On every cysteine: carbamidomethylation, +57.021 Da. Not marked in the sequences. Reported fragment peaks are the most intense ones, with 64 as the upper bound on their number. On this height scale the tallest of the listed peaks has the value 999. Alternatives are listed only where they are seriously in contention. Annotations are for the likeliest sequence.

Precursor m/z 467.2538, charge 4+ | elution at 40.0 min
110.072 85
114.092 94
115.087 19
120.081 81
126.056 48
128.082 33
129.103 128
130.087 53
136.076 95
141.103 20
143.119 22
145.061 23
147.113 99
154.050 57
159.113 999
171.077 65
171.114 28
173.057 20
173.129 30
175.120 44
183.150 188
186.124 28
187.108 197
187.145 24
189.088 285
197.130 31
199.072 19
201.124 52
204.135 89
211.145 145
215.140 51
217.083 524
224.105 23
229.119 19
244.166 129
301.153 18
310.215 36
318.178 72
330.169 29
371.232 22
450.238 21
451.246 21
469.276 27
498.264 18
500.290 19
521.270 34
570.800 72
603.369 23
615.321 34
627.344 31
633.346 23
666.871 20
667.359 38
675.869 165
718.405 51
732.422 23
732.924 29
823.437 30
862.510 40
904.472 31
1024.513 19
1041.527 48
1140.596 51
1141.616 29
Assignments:
* 110.072 = imm. H
* 129.103 = y1-H2O
* 130.087 = y1-NH3
* 147.113 = y1
* 159.113 = a2
* 183.150 = int LP-CO
* 186.124 = y2-H2O
* 187.108 = b2
* 189.088 = int SE-CO
* 199.072 = int SE-H2O
* 204.135 = y2
* 211.145 = int LP
* 217.083 = int SE
* 301.153 = y3-NH3
* 310.215 = int PIV
* 318.178 = y3
* 330.169 = int SEL
* 521.270 = y8^2
* 570.800 = y9^2
* 627.344 = y10^2
* 666.871 = y11-H2O^2
* 667.359 = y11-NH3^2
* 675.869 = y11^2
* 718.405 = int PIVHRD
* 904.472 = y7
* 1041.527 = y8
* 1140.596 = y9
Leading candidate: SVSELPIVHRDW[Oxidation]LNGK
Confidence in the match: moderate
Neutral mass: 1864.986 Da

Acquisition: Species sampled: Homo sapiens. Recorded for this sample: strain: Huh7; material: cells; extract: Flag immunoprecipitate, in-gel trypsin digest. Protease for the digest: trypsin. Fragmentation was carried out by HCD, with Q Exactive HF-X as the instrument.